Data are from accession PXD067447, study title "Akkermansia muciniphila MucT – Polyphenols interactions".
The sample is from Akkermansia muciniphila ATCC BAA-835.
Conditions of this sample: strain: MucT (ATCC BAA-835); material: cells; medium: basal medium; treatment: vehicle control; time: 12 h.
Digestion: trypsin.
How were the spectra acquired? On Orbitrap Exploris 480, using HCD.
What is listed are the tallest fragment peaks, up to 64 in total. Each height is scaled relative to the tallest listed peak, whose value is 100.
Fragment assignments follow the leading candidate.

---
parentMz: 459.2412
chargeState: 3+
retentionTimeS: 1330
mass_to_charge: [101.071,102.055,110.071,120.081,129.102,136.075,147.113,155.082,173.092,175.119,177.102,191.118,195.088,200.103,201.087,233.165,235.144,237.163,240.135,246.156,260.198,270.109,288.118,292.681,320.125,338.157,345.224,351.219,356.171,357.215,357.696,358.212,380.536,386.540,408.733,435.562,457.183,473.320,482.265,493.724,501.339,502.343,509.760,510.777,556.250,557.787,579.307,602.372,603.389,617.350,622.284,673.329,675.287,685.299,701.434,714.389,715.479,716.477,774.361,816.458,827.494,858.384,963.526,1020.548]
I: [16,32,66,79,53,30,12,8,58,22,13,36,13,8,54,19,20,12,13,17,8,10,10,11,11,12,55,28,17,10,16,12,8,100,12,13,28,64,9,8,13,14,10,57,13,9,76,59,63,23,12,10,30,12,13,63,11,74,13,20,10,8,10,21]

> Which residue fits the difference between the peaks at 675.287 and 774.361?
Spacing 99.074 -> valine (V), residue mass 99.068.

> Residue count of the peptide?
12 residues long.

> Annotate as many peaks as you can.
[(175.119, "y1 +R"), (246.156, "y2 +A"), (345.224, "y3 +V"), (473.320, "y4 +K"), (237.163, "y4²⁺"), (701.434, "y6 +VE"), (351.219, "y6²⁺"), (816.458, "y7 +D"), (408.733, "y7²⁺"), (963.526, "y8 +F"), (482.265, "y8²⁺"), (1020.548, "y9 +G"), (510.777, "y9²⁺"), (579.307, "y10²⁺ +H"), (386.540, "y10³⁺"), (435.562, "y11³⁺ +F"), (356.171, "b3 +AFH"), (675.287, "b6 +GFD"), (774.361, "b7 +V"), (292.681, "y5-H2O²⁺"), (191.118, "a2"), (195.088, "int HG"), (320.125, "int GFD"), (357.215, "int VEK"), (457.183, "int HGFD"), (102.055, "Imm-E"), (110.071, "Imm-H"), (120.081, "Imm-F")]

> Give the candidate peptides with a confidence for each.
AFHGFDVEKVAR
Estimated confidence: confident, 99%